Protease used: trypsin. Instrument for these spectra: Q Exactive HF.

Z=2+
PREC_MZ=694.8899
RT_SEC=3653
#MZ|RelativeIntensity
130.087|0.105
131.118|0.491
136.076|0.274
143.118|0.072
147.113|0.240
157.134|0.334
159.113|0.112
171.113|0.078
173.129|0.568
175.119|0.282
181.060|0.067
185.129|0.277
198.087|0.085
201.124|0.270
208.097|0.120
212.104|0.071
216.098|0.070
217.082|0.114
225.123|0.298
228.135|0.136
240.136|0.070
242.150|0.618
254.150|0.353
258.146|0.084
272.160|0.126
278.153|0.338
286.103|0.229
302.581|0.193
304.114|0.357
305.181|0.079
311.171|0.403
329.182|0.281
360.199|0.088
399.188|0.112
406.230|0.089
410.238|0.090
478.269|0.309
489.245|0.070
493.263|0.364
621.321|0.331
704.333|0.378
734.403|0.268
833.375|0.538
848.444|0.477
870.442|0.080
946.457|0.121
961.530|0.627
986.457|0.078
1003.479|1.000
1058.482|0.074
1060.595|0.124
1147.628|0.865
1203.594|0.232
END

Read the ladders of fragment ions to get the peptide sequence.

In neutral form, the 2+ precursor at m/z 694.8899 has a mass of 1387.765 Da.

y ladder from the C-terminus, baseline water + proton = 19.018:
y1 147.113: +128.095 = K
y3 305.181: +158.068 = possibly A + S, or G + T
y4 406.230: +101.049 = T
y5 493.263: +87.033 = S
y6 621.321: +128.058 = Q
y7 734.403: +113.082 = L/I
y8 848.444: +114.041 = N
y9 961.530: +113.086 = L/I
y10 1060.595: +99.065 = V
y11 1147.628: +87.033 = S
What remains between the final y ion and the whole peptide (MH+)? 241.14 = possibly L/I + Q

The b ions, taken from the N-terminus, build up from a proton (1.007):
b2 242.150: +241.143 = possibly L/I + Q
b3 329.182: +87.032 = S

Partial sequence: <gap 241.143>SVLNLQST<gap 158.068>K. L stands for leucine or isoleucine, which have the same mass.

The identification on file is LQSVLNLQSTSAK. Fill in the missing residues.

LQ weighs 241.143, for the gap of 241.143.
SA weighs 158.069, for the gap of 158.068.
Peptide mass: 1387.767 Da (calculated).

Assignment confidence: 0.99
Assignments: 130.087 -> y1-NH3; 147.113 -> y1; 198.087 -> int(QS-H2O); 201.124 -> y2-NH3; 216.098 -> int(QS); 225.123 -> b2-NH3; 228.135 -> int(LN); 242.150 -> b2; 305.181 -> y3; 311.171 -> b3-H2O; 329.182 -> b3; 406.230 -> y4; 410.238 -> b4-H2O; 493.263 -> y5; 621.321 -> y6; 734.403 -> y7; 848.444 -> y8; 961.530 -> y9; 1060.595 -> y10; 1147.628 -> y11